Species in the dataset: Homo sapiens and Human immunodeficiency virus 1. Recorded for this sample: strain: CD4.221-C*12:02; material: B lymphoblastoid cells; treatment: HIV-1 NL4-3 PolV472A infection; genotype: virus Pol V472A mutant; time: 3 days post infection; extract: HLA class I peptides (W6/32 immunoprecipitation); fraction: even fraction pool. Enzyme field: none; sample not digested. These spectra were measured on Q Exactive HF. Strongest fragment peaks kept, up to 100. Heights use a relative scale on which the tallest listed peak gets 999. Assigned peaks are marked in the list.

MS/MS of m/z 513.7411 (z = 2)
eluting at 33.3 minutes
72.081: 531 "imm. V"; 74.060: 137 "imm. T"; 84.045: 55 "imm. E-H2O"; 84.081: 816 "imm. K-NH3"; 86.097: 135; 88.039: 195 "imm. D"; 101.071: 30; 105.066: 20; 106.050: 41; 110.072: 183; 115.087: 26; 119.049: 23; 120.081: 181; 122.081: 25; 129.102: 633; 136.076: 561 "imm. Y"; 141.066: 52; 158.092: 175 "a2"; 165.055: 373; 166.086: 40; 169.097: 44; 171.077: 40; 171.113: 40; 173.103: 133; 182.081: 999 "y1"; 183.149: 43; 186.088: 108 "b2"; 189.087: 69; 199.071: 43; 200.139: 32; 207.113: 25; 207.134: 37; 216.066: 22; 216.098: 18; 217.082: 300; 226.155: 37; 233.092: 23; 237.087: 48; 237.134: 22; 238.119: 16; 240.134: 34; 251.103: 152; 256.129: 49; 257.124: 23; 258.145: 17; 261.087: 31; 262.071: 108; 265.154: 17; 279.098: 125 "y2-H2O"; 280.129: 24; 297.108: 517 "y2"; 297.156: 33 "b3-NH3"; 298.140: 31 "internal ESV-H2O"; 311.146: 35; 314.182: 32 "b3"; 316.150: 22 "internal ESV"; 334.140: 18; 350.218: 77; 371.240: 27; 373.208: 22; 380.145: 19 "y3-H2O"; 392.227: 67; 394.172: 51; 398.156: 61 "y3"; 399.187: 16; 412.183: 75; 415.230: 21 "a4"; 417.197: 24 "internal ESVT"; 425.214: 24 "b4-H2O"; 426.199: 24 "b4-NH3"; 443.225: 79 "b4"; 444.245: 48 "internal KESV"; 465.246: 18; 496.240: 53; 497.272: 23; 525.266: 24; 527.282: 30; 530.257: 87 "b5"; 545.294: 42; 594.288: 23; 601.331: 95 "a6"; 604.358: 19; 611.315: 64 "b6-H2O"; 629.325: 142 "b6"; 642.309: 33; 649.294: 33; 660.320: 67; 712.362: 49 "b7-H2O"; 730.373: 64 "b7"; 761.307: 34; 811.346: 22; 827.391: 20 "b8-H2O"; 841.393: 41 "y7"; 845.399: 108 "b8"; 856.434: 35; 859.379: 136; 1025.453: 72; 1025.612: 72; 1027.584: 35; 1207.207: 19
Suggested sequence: NAKESVTDY
Estimated confidence: 0.99
Could also be: none close
Mods: none
Chemical formula: C43H67N11O18
Monoisotopic mass: 1025.4666 Da
Explained intensity: 55%
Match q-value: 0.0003
Source protein: Protein PRRC2C (PRRC2C, Q9Y520)
Location: 2182-2190
Protein's organism: Homo sapiens
Precursor neutral mass: 1025.468 Da
Order not shown by the fragments: N1-A2